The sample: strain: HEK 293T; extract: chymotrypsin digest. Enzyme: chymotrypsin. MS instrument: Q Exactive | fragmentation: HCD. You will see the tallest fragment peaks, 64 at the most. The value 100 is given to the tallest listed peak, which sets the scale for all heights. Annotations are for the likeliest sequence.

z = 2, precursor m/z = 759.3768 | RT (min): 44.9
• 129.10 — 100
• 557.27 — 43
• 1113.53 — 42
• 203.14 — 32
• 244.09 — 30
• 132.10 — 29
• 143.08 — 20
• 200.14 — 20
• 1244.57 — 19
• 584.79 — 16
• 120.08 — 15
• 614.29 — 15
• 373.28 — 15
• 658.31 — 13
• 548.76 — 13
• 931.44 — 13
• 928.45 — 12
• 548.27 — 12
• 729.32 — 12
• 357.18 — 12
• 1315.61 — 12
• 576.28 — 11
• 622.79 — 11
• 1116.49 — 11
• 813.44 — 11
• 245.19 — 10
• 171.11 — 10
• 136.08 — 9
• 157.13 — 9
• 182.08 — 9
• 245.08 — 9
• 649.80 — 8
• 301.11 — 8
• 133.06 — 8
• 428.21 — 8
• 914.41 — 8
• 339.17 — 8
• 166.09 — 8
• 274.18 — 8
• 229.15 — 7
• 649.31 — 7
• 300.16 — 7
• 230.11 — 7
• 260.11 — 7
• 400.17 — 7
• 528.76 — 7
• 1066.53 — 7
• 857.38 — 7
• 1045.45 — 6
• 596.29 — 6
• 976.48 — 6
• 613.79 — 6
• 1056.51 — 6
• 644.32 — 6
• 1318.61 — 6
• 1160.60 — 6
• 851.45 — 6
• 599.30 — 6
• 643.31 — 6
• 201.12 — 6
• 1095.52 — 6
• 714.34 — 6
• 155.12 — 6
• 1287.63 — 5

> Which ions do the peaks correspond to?
132.10 [y1] | 143.08 [AA internal] | 200.14 [b2] | 203.14 [y2] | 244.09 [DQ internal] | 260.11 [GMA internal] | 274.18 [y3] | 301.11 [DQG internal] | 357.18 [IDQ internal] | 400.17 [PGMN internal] | 528.76 [b10^2] | 548.27 [b11-H2O^2] | 548.76 [b11-NH3^2] | 557.27 [b11^2] | 599.30 [b6] | 613.79 [b12-H2O^2] | 622.79 [b12^2] | 649.31 [b13-H2O^2] | 649.80 [b13-NH3^2] | 658.31 [b13^2] | 928.45 [b9] | 1056.51 [b10] | 1095.52 [b11-H2O] | 1113.53 [b11] | 1244.57 [b12] | 1315.61 [b13] | 1318.61 [y13]

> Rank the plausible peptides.
KAPGMNTIDQGMAAL
How sure: 99%